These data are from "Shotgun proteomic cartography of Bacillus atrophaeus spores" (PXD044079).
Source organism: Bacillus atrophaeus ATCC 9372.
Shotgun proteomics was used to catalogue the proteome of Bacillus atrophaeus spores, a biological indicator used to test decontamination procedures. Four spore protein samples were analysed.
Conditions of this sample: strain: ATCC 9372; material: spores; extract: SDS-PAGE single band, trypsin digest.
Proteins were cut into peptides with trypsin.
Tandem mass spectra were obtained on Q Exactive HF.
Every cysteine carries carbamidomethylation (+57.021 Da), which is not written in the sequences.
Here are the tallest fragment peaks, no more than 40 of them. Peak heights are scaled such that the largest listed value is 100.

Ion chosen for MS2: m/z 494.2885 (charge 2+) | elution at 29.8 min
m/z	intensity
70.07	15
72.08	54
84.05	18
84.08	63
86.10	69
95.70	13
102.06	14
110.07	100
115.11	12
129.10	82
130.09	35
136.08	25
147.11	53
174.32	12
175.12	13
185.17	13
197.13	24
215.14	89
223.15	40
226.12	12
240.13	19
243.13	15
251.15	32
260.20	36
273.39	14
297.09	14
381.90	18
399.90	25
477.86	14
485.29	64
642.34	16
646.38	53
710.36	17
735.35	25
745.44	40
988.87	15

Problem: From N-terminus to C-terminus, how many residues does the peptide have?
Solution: Residues: 8.

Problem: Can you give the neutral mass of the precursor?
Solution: 986.562 Da [(m/z − 1.00728) × 2].

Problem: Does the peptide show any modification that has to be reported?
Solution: Negative.

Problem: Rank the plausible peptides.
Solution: ELVEKEIK [strong, 95%]

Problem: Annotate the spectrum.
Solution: 72.08 is immonium V, 84.05 is immonium E-H2O, 84.08 is immonium K-NH3, 86.10 is immonium L/I, 102.06 is a1+, 129.10 is y1-H2O+, 130.09 is y1-NH3+, 147.11 is y1+, 215.14 is a2+, 243.13 is b2+, 260.20 is y2+, 485.29 is parent-H2O++, 646.38 is y5+, 710.36 is b6-H2O+, 745.44 is y6+

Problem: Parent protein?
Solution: GTP pyrophosphokinase (BATR1942_11530, A0ABM5LZJ3), residues 495 to 502.

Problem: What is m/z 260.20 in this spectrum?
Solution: m/z 260.20: y2+, the last 2 residues (IK), charge 1+.

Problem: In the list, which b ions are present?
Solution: b2.

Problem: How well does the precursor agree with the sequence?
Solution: The m/z calculates to 494.2897, so the error is -2.4 ppm.